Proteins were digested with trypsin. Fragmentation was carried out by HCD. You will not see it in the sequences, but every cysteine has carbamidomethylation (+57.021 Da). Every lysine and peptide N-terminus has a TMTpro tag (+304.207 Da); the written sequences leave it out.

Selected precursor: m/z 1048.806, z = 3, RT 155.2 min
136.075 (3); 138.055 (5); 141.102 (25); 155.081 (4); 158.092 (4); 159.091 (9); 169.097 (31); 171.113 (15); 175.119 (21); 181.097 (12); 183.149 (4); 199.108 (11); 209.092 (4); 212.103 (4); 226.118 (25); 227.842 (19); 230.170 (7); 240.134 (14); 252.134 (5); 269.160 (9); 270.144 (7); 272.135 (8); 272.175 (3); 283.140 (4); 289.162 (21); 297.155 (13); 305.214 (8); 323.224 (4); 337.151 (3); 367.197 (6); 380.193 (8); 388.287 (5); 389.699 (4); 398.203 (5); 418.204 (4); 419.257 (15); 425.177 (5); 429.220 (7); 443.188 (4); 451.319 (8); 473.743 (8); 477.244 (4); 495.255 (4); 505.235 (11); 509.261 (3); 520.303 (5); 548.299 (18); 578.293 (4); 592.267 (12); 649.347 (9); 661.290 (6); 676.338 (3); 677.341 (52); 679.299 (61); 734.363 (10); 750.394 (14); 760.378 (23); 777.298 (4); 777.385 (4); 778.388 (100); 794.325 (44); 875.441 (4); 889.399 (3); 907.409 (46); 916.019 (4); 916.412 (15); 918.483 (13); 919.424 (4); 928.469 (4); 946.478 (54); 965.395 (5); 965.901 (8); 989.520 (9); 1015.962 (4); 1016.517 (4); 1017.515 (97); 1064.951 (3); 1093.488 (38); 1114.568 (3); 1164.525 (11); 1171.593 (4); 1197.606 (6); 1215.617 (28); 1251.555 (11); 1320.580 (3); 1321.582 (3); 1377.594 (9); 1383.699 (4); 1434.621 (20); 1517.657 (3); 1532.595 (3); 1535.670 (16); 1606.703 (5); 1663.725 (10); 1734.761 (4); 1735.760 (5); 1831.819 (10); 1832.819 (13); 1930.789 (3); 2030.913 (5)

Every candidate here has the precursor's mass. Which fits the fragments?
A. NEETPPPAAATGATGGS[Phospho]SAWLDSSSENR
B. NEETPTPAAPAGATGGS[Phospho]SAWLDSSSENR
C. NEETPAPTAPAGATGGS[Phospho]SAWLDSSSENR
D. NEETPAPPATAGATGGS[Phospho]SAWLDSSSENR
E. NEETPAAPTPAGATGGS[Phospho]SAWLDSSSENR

NEETPAAPTPAGATGGS[Phospho]SAWLDSSSENR, candidate E.

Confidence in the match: 0.95
What each peak is:
ion	m/z
b(4)	778.388
b(7)	1017.515
y(6)	679.299
b(6)	946.478
b(3)	677.341
y(8)	907.409
y(7)	794.325
y(9)	1093.488
int PA	169.097
b(9)	1215.617
int PAG	226.118
int PA-CO	141.102
b(4)-H2O	760.378
y(1)	175.119
y(2)	289.162
y(14)-H3PO4	1434.621
b(2)	548.299
y(15)-H3PO4	1535.670
y(19)-H3PO4²⁺	916.412
int TP-CO	171.113
b(1)	419.257
a(4)	750.394
int PAA	240.134
y(19)-H3PO4+i	1832.819
int PAGA	297.155
a(6)	918.483
int TP-H2O	181.097
y(5)	592.267
y(4)	505.235
y(10)	1164.525
int TP	199.108
y(11)	1251.555
y(17)-H3PO4	1663.725
y(19)-H3PO4	1831.819
a(3)	649.347
y(13)-H3PO4	1377.594
a(7)	989.520
imm(W)	159.091
y(2)-NH3	272.135
cleaved tag	305.214
y(19)²⁺+i	965.901
int TPA	270.144
y(6)-H2O	661.290
b(9)-H2O	1197.606
int APTP	367.197
int PAGAT	398.203
y(16)-H3PO4	1606.703
int TPA-H2O	252.134
a(2)	520.303
y(19)²⁺	965.395
y(18)-H3PO4+i	1735.760
b(11)	1383.699
y(18)-H3PO4	1734.761
b(5)	875.441
y(1)-NH3	158.092
y(3)	418.204
int PTPAGA	495.255
b(6)-H2O	928.469
y(7)-NH3	777.298
y(14)	1532.595
y(12)-H3PO4+i	1321.582
y(12)-H3PO4	1320.580
b(8)	1114.568
y(8)-H2O	889.399